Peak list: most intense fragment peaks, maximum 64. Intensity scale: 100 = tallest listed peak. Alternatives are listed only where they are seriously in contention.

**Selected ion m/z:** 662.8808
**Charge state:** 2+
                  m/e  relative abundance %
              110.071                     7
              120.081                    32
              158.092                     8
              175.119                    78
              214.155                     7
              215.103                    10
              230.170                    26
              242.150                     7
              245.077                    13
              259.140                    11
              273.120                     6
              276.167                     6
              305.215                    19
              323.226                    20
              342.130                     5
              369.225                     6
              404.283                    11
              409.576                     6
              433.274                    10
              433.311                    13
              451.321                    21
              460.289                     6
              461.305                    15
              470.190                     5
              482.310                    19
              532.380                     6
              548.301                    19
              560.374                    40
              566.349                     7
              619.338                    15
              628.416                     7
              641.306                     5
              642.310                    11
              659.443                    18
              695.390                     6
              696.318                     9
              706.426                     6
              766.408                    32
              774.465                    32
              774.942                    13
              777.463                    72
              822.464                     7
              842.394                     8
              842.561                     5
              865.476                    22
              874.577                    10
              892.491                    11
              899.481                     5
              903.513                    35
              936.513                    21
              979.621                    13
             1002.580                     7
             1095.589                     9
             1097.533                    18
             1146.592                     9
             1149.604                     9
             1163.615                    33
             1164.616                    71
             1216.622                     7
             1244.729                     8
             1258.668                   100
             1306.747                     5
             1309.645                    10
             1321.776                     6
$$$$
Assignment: [TMTpro]-QDAFVALTR
P(correct): 99%
Modifications: a TMTpro tag on the N-terminus; Elemental formula: C53[13C]7H98N14[15N]2O17; Calculated mass: 1323.7471 Da; Matched intensity: 34%; Cleavages seen: 8 of 8; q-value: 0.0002; Organism: Mus musculus; Residues the ladder does not order: none
Identified fragments: [(120.08, "imm F"), (158.09, "y1-NH3"), (175.12, "y1"), (259.14, "y2-NH3"), (276.17, "y2"), (305.22, "whole tag"), (433.27, "b1"), (460.29, "y4"), (548.30, "b2"), (619.34, "b3"), (706.43, "y6"), (766.41, "b4"), (777.46, "y7"), (865.48, "b5"), (892.49, "y8"), (936.51, "b6")]

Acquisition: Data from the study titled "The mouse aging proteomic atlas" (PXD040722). The sample comes from Mus musculus. Proteomic atlas of aging across eight mouse tissues (aorta, brain, heart, kidney, liver, lung, gastrocnemius muscle, abdominal skin) from male mice aged 6, 15, 24 and 30 months, with 4 biological replicates per age. Whole-tissue lysates and, for five tissues, a low-soluble protein-enriched fraction were analysed with TMT16plex labelling, so each multiplexed run combines all ages. Sample details: strain: C57BL/6J; genotype: wild type; mixed in run: ages 6, 15, 24 and 30 months. Protein cleavage by trypsin. Acquired on Orbitrap Fusion Lumos.